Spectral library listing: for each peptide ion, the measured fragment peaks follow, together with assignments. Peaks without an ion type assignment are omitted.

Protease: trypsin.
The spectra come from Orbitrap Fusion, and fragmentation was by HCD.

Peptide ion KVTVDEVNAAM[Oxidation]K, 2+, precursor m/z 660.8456
129.102 100 y1-18
147.113 12 y1
228.171 13 b2
294.148 11 y2
329.218 7 b3
365.185 9 y3
543.310 9 b5
628.846 57 p-64^2
651.838 8 p-18^2
778.372 8 y7
829.401 10 y8-64
893.402 22 y8
956.495 7 b9
1029.519 26 y10-64
1093.514 28 y10
1128.590 11 y11-64
1192.591 8 y11
P(correct): 99%